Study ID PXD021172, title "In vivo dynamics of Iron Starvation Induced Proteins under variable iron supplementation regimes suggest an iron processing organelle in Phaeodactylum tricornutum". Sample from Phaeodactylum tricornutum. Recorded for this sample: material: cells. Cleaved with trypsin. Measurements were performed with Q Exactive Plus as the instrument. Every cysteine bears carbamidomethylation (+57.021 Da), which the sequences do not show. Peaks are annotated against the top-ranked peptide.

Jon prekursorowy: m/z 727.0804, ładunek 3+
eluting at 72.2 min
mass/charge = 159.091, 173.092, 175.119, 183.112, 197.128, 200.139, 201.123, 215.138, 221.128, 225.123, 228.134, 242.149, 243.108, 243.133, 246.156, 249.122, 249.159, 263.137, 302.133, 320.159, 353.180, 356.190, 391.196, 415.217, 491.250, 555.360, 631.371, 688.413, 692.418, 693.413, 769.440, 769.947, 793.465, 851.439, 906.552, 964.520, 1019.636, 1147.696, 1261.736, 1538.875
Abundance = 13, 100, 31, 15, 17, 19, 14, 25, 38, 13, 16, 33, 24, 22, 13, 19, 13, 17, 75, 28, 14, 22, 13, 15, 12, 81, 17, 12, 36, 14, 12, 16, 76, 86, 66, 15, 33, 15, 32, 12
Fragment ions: y(1) at 175.119; y(2) at 246.156; y(5) at 555.360; y(6) at 692.418; y(7) at 793.465; y(8) at 906.552; y(9) at 1019.636; y(10) at 1147.696; y(11) at 1261.736; y(11)++ at 631.371; y(13)++ at 769.440; b(2) at 173.092; b(3) at 302.133; b(4) at 415.217; internal IT-H2O at 197.128; internal QV-CO at 200.139; internal IT at 215.138; internal EL-H2O at 225.123; internal QV at 228.134; internal LQ at 242.149; internal NQ at 243.108; internal EL at 243.133; internal VY at 263.137; internal LNQ at 356.190; internal QVY at 391.196; y(13)++ iso1 at 769.947
What it could be:
#1 TAELQVYLNQLITHPIVAR | confident, 99%
Modifications: none
Mass error: +1.5 ppm
Explained intensity: 73%
Species: Phaeodactylum tricornutum
Stretches of unproven order: T1-A2, Q5-V6, Y7-L8, P15-V17